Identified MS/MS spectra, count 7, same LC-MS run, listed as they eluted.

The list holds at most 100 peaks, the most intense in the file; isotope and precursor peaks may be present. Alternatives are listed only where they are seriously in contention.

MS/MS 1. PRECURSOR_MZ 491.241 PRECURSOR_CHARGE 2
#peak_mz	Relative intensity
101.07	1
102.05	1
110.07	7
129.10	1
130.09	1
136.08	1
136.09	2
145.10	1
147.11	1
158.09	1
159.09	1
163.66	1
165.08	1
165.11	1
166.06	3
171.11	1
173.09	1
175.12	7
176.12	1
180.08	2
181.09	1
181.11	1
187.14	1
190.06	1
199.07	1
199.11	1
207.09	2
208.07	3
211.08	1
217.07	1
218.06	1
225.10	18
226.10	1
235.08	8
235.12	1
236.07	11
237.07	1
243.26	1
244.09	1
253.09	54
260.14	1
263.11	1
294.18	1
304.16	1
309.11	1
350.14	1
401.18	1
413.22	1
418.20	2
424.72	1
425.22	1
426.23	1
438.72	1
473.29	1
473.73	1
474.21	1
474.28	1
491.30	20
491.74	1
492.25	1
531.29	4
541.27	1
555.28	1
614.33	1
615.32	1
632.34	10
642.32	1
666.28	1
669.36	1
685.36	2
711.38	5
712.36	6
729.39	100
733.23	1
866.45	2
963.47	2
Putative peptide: DHPTLNER
Conf.: confident
Mods: none | Backbone bonds with an ion: 7 of 7 | Residues whose order the peaks leave open: none
Peak assignments: imm(E) at 102.05 | imm(H) at 110.07 | y1-NH3 at 158.09 | internal-PT-CO at 171.11 | y1 at 175.12 | y1 isotope at 176.12 | internal-PT at 199.11 | a2 at 225.10 | a2 isotope at 226.10 | b2-H2O at 235.08 | internal-HP at 235.12 | internal-NE at 244.09 | b2 at 253.09 | y2 at 304.16 | b3 at 350.14 | y3-NH3 at 401.18 | y3 at 418.20 | y7-H2O++ at 424.72 | y7-NH3++ at 425.22 | internal-PTLN at 426.23 | y4 at 531.29 | internal-PTLNE at 555.28 | y5-H2O at 614.33 | y5-NH3 at 615.32 | y5 at 632.34 | y6-H2O at 711.38 | y6-NH3 at 712.36 | y6 at 729.39 | y7 at 866.45

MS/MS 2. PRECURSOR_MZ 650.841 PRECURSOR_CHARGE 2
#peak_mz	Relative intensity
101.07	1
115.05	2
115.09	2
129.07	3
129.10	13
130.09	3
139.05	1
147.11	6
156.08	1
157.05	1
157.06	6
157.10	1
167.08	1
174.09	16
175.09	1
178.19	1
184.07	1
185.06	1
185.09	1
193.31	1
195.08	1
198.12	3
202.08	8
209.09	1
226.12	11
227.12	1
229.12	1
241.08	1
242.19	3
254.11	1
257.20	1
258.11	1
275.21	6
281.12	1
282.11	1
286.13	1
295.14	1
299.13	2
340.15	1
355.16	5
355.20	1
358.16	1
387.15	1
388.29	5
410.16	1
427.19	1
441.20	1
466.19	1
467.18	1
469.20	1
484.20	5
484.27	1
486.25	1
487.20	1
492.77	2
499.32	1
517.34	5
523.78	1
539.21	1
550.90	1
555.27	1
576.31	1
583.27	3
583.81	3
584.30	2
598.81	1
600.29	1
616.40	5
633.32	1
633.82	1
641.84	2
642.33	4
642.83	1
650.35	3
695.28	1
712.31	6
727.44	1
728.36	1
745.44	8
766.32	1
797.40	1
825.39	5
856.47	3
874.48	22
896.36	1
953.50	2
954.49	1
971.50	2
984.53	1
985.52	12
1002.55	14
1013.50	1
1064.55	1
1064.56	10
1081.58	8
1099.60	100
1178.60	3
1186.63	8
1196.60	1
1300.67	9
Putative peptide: NSPQEEVELKK
Conf.: confident
Mods: none | Backbone bonds with an ion: 10 of 10 | Residues whose order the peaks leave open: none
Peak assignments: imm(Q) at 101.07 | y1-H2O at 129.10 | y1-NH3 at 130.09 | y1 at 147.11 | internal-SP-CO at 157.10 | internal-SP-H2O at 167.08 | a2 at 174.09 | a2 isotope at 175.09 | b2-H2O at 184.07 | b2-NH3 at 185.06 | internal-SP at 185.09 | internal-PQ-CO at 198.12 | b2 at 202.08 | internal-PQ at 226.12 | internal-PQ isotope at 227.12 | internal-EV at 229.12 | internal-LK at 242.19 | y2-H2O at 257.20 | internal-QE at 258.11 | y2 at 275.21 | b3-H2O at 281.12 | b3-NH3 at 282.11 | b3 at 299.13 | internal-EEV-H2O at 340.15 | internal-PQE at 355.16 | internal-EEV at 358.16 | internal-QEE at 387.15 | y3 at 388.29 | b4-NH3 at 410.16 | b4 at 427.19 | internal-PQEE at 484.20 | internal-EEVE at 487.20 | y8-H2O++ at 492.77 | y4-H2O at 499.32 | y4 at 517.34 | b5-NH3 at 539.21 | internal-PQEEV at 583.27 | y5 at 616.40 | parent-H2O++ at 641.84 | parent-NH3++ at 642.33 | parent-NH3++ isotope at 642.83 | internal-PQEEVE at 712.31 | y6-H2O at 727.44 | y6 at 745.44 | y7-H2O at 856.47 | y7 at 874.48 | b8-NH3 at 896.36 | y8-H2O at 984.53 | y8-NH3 at 985.52 | y8 at 1002.55 | y9-H2O at 1081.58 | y9 at 1099.60 | y10 at 1186.63 | parent at 1300.67

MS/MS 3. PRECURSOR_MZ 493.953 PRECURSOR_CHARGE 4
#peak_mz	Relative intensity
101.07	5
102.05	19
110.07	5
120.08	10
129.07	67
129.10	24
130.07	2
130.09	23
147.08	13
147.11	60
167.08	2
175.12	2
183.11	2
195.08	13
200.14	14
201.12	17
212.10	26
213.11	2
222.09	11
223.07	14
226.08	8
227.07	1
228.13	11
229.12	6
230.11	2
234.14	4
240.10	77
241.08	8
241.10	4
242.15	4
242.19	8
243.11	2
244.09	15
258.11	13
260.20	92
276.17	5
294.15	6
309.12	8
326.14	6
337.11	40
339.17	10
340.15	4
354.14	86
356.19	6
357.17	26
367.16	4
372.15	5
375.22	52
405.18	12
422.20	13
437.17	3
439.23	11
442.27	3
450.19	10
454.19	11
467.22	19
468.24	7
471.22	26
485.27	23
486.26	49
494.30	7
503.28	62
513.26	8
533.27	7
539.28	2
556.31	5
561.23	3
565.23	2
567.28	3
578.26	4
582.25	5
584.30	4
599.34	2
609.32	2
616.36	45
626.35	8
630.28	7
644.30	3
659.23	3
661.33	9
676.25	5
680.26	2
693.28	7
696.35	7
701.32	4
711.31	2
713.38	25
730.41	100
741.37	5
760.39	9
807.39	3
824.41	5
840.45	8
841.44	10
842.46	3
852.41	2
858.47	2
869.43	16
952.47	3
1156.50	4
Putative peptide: EQFC[Carbamidomethyl]DHPLEHC[Carbamidomethyl]EDTR
Conf.: fairly confident
Mods: carbamidomethylation on C4 and carbamidomethylation on C11 | Backbone bonds with an ion: 6 of 14 | Residues whose order the peaks leave open: E1-Q2, C4-H6, P7-H10, C11-D13
Peak assignments: imm(Q) at 101.07 | a1 at 102.05 | imm(H) at 110.07 | imm(F) at 120.08 | y1 at 175.12 | a2 at 230.11 | b2-H2O at 240.10 | b2-NH3 at 241.08 | b2-H2O isotope at 241.10 | b2 at 258.11 | y2 at 276.17 | b3 at 405.18 | y5 at 680.26 | y9 at 1156.50

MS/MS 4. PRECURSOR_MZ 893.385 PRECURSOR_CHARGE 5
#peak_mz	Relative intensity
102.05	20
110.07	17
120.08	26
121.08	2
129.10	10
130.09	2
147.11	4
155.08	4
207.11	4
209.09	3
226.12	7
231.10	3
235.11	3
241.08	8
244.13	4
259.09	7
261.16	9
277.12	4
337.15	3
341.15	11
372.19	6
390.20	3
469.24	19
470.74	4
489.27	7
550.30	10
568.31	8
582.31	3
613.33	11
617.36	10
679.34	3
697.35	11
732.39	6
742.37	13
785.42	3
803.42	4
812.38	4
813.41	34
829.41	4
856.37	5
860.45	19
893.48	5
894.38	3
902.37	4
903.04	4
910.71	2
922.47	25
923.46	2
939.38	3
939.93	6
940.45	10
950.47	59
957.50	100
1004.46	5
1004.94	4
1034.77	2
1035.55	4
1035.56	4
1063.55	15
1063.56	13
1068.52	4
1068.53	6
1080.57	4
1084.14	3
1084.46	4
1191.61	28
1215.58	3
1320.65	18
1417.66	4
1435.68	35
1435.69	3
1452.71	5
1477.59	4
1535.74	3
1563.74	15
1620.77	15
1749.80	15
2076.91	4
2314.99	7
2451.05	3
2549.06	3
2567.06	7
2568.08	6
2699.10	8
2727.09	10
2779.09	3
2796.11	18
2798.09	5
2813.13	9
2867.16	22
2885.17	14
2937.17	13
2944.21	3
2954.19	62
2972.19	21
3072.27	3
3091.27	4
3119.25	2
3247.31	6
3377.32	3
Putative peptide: LLRDDEAHLQEDQGEEEC[Carbamidomethyl]FHDC[Carbamidomethyl]SASFEEEPGADKVENK
Conf.: confident
Mods: carbamidomethylation on C18 and carbamidomethylation on C22 | Backbone bonds with an ion: 30 of 37 | Residues whose order the peaks leave open: L1-D5, H20-D21, S23-A24
Peak assignments: imm(E) at 102.05 | imm(H) at 110.07 | imm(F) at 120.08 | imm(F) isotope at 121.08 | y1-H2O at 129.10 | y1-NH3 at 130.09 | y1 at 147.11 | internal-PG at 155.08 | internal-SF-CO at 207.11 | internal-PGA at 226.12 | internal-EE-CO at 231.10 | internal-SF at 235.11 | internal-EE-H2O at 241.08 | y2-NH3 at 244.13 | internal-EE at 259.09 | y2 at 261.16 | internal-FE at 277.12 | internal-PGAD at 341.15 | y3-H2O at 372.19 | y3 at 390.20 | internal-PGADK at 469.24 | y9-NH3++ at 470.74 | y4 at 489.27 | internal-PGADKV at 568.31 | b5 at 613.33 | y5 at 617.36 | y6 at 732.39 | b6 at 742.37 | y7-H2O at 785.42 | y7 at 803.42 | b7 at 813.41 | b21+++ at 856.37 | y8 at 860.45 | a8 at 922.47 | b16++ at 939.93 | b8 at 950.47 | y9 at 957.50 | b17++ at 1004.46 | a9 at 1035.56 | b9 at 1063.55 | y10-H2O at 1068.53 | b18++ at 1084.46 | b10 at 1191.61 | y11 at 1215.58 | b11 at 1320.65 | b12-H2O at 1417.66 | b12 at 1435.68 | b25-H2O++ at 1477.59 | a13 at 1535.74 | b13 at 1563.74 | b14 at 1620.77 | b15 at 1749.80 | b19 at 2314.99 | b21-H2O at 2549.06 | b21 at 2567.06 | b21 isotope at 2568.08 | a22 at 2699.10 | b22 at 2727.09 | b23-H2O at 2796.11 | b24-H2O at 2867.16 | b24 at 2885.17 | a25 at 2944.21 | b25-H2O at 2954.19 | b25 at 2972.19 | a26 at 3091.27 | b26 at 3119.25

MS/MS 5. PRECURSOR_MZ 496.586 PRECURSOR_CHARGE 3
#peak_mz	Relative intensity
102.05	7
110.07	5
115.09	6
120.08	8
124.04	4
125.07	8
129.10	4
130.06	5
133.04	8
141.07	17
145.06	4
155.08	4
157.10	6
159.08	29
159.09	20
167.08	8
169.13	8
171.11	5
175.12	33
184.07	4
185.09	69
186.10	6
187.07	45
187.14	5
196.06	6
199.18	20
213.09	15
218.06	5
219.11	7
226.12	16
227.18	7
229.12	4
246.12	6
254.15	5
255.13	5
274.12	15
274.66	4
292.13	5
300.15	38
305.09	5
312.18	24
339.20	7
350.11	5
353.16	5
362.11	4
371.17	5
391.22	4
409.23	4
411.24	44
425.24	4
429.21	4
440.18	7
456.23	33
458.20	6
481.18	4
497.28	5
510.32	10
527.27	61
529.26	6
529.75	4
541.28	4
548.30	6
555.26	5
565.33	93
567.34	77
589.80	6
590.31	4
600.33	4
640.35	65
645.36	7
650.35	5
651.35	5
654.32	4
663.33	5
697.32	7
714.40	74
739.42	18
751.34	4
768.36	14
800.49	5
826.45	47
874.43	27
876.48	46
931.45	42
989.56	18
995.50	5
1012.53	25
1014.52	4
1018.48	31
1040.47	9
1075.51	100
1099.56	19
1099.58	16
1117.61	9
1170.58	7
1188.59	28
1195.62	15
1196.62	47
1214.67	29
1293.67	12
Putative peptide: GELLGSGC[Carbamidomethyl]FGVVHR
Conf.: confident
Mods: carbamidomethylation on C8 | Backbone bonds with an ion: 11 of 13 | Residues whose order the peaks leave open: G1-E2, G10-V11
Peak assignments: imm(E) at 102.05 | imm(H) at 110.07 | imm(F) at 120.08 | imm(C(cam)) at 133.04 | a2 at 159.08 | y1 at 175.12 | b2 at 187.07 | b3 at 300.15 | internal-SGC[Carbamidomethyl] at 305.09 | y2 at 312.18 | internal-GSGC[Carbamidomethyl] at 362.11 | y3 at 411.24 | y7-NH3++ at 429.21 | y5 at 567.34 | y12++ at 651.35 | y6 at 714.40 | y7 at 874.43 | y8 at 931.45 | y9 at 1018.48 | y10 at 1075.51 | y11-H2O at 1170.58 | y11 at 1188.59

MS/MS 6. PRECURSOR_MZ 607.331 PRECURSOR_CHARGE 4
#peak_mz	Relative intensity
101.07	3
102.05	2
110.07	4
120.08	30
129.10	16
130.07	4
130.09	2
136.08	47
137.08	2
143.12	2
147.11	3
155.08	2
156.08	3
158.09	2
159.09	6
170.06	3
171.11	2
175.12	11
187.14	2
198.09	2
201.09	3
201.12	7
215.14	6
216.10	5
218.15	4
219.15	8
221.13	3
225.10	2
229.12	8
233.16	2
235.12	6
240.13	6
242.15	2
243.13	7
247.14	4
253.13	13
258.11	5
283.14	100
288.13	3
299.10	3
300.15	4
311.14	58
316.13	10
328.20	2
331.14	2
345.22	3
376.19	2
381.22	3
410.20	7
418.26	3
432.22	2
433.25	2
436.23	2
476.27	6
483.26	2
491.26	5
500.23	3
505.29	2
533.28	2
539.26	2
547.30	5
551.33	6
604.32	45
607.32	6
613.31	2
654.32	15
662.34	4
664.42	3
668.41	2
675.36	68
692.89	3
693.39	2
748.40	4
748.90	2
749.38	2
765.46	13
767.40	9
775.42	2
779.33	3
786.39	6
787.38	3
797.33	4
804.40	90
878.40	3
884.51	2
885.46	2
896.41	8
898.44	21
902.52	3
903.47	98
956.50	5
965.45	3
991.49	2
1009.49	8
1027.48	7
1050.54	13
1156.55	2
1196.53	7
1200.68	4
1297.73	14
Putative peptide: LEAEGLSTLQSPGQLHPHLTVAK
Conf.: fairly confident
Mods: none | Backbone bonds with an ion: 12 of 22 | Residues whose order the peaks leave open: L1-E2, A3-G5, S7-Q10, G13-L15, H18-L19, T20-V21
Peak assignments: imm(Q) at 101.07 | imm(E) at 102.05 | imm(H) at 110.07 | y1-H2O at 129.10 | y1-NH3 at 130.09 | y1 at 147.11 | y2-NH3 at 201.12 | a2 at 215.14 | y2 at 218.15 | b2 at 243.13 | y4 at 418.26 | y12+++ at 433.25 | b5 at 500.23 | b6 at 613.31 | y6 at 668.41 | y13++ at 692.89 | y13++ isotope at 693.39 | y14-NH3++ at 748.40 | y7 at 765.46 | y8-H2O at 884.51 | y8 at 902.52 | y11 at 1200.68 | y12 at 1297.73

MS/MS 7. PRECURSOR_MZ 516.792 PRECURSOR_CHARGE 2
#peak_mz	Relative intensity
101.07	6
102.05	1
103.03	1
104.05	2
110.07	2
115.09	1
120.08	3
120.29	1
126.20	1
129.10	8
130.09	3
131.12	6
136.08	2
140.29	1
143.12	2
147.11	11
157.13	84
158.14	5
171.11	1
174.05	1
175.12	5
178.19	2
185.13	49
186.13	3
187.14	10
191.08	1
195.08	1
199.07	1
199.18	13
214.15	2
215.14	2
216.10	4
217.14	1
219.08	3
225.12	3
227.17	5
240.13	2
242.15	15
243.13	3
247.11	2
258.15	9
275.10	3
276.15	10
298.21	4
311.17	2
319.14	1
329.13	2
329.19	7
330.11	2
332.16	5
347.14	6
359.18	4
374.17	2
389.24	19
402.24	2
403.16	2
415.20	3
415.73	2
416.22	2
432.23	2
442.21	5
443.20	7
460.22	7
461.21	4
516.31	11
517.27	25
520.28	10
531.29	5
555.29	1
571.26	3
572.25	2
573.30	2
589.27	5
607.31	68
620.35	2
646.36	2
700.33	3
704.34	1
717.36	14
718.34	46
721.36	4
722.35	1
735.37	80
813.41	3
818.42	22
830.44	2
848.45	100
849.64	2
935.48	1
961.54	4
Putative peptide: ALIQSMLEK
Conf.: confident
Mods: none | Backbone bonds with an ion: 8 of 8 | Residues whose order the peaks leave open: none
Peak assignments: imm(Q) at 101.07 | imm(E) at 102.05 | imm(M) at 104.05 | y1-H2O at 129.10 | y1-NH3 at 130.09 | y1 at 147.11 | a2 at 157.13 | a2 isotope at 158.14 | b2 at 185.13 | b2 isotope at 186.13 | internal-SM-CO at 191.08 | internal-LI-CO at 199.18 | internal-IQ-CO at 214.15 | internal-LE-CO at 215.14 | internal-QS at 216.10 | internal-SM at 219.08 | internal-LE-H2O at 225.12 | internal-LI at 227.17 | internal-IQ at 242.15 | internal-LE at 243.13 | y2-H2O at 258.15 | y2 at 276.15 | b3 at 298.21 | internal-QSM-H2O at 329.13 | internal-SML at 332.16 | internal-QSM at 347.14 | y6-H2O++ at 359.18 | internal-MLE at 374.17 | y3 at 389.24 | y7-H2O++ at 415.73 | y7-NH3++ at 416.22 | internal-IQSM at 460.22 | y4 at 520.28 | y5 at 607.31 | y6-H2O at 717.36 | y6-NH3 at 718.34 | y6 at 735.37 | y7-H2O at 830.44 | y7 at 848.45 | y8 at 961.54

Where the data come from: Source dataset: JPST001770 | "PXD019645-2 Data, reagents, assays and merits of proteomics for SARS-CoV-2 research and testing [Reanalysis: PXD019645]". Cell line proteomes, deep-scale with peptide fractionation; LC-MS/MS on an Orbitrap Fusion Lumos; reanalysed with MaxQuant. The peptides result from digestion with trypsin. Which instrument? Orbitrap Fusion Lumos.